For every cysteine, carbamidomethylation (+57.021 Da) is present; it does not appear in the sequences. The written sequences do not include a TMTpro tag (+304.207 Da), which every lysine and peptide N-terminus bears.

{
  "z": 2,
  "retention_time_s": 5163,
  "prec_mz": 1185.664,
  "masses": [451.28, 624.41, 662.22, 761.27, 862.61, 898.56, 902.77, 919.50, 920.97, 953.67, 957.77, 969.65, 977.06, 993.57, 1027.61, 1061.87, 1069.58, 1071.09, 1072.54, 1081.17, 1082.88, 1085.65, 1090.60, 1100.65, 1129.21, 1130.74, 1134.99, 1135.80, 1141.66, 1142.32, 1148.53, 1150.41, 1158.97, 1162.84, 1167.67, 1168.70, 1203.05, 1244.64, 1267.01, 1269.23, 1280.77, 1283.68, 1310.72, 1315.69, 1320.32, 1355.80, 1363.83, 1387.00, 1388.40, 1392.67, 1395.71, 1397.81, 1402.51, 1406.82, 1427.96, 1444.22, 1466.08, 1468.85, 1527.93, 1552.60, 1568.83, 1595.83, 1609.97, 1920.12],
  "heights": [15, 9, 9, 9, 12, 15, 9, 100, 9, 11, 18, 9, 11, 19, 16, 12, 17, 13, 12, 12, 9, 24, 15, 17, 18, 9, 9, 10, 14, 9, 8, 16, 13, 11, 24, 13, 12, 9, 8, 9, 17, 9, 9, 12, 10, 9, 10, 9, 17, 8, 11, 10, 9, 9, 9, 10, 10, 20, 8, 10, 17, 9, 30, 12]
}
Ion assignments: [(451.28, "y1"), (862.61, "y5 or b5"), (993.57, "y6"), (1072.54, "b7-18"), (1090.60, "b7"), (1280.77, "y8"), (1395.71, "y9"), (1609.97, "y11"), (1920.12, "b14 or y14-17")]
First choice: EEVVTIDTWMQGLLK
Certainty: 99%
PTMs: only the fixed ones; Elemental formula: C95[13C]14H178N20[15N]4O31S; Theoretical neutral mass: 2369.3162 Da; Share of listed intensity explained: 16%; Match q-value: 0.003; Observed mass: 2369.313 Da; Order not shown by the fragments: E1-V4, T5-I6, T8-W9, M10-L14

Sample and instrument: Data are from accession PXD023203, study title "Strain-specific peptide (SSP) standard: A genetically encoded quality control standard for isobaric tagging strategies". The analysed material came from Mus musculus. Conditions of this sample: material: liver; mixed channels: liver from 8 mouse strains (129S1/SvImJ, A/J, C57BL/6J, CAST/EiJ, NOD/ShiLtJ, NZO/HlLtJ, PWK/PhJ, WSB/EiJ). Proteolytic enzyme: trypsin. The instrument was Orbitrap Eclipse, and the fragmentation method was CID. Expect fragment mass errors of up to 0.5 m/z.